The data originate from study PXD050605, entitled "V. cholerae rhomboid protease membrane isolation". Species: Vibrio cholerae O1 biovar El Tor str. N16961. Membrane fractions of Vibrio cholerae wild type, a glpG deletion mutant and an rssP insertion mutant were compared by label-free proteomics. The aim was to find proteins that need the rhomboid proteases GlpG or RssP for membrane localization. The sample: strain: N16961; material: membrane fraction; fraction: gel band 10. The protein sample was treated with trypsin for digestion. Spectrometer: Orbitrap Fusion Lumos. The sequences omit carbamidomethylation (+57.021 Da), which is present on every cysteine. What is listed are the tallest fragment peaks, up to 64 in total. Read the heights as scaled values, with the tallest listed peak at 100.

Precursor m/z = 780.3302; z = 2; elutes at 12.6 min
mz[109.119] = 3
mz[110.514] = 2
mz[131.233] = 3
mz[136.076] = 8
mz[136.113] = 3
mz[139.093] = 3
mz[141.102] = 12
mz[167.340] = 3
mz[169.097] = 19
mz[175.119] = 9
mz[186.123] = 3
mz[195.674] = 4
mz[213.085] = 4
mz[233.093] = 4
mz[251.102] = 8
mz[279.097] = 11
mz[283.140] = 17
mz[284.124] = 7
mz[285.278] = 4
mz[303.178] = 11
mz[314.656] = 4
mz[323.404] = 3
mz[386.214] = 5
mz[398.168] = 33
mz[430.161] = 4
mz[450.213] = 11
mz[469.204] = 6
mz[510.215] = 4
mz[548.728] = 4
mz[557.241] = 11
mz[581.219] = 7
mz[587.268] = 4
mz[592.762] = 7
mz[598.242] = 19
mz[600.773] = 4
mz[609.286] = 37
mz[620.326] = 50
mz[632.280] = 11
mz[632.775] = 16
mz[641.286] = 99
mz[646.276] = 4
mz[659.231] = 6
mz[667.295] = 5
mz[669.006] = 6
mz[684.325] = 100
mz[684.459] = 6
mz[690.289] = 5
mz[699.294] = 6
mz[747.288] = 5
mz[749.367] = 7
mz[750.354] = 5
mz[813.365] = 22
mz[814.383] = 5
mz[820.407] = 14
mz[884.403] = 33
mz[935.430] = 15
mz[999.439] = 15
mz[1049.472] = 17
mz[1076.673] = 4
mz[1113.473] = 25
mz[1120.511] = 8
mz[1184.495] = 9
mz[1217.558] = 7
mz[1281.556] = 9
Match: YDPANDAEPHM[+15.9949]QR (confidence 0.99)
Elemental formula: C64H94N20O24S | Explained intensity: 88% | From protein: Succinate dehydrogenase iron-sulfur subunit (VC_2657, Q9KNS4) | Residues: 14-26 | Protein's organism: Vibrio cholerae | Measured neutral mass: 1558.646 Da
Labelled peaks: {"684.325": "y5+", "641.286": "y11++", "620.326": "y5-CH4SO+", "609.286": "y11-CH4SO++", "398.168": "int DPAN", "884.403": "y7+", "1113.473": "y9+", "813.365": "y6+", "169.097": "int PA", "598.242": "int PANDAE", "283.140": "int PAN", "1049.472": "y9-CH4SO+", "632.775": "y11-NH3++", "999.439": "y8+", "935.430": "y8-CH4SO+", "820.407": "y7-CH4SO+", "141.102": "int PA-CO", "450.213": "y3+", "279.097": "b2+", "557.241": "y9++", "632.280": "y11-H2O++", "303.178": "y2+", "1281.556": "y11+", "175.119": "y1+", "251.102": "a2+", "136.076": "imm(Y)", "1120.511": "y10-CH4SO+", "284.124": "int DPA", "592.762": "y10++", "1217.558": "y11-CH4SO+", "749.367": "y6-CH4SO+", "659.231": "b6-NH3+", "469.204": "int PANDA", "386.214": "y3-CH4SO+", "667.295": "y5-NH3+", "690.289": "y12-NH3++", "747.288": "b7+", "587.268": "y4+", "548.728": "y9-NH3++", "213.085": "int DP", "510.215": "int PHM[+15.9949]Q"}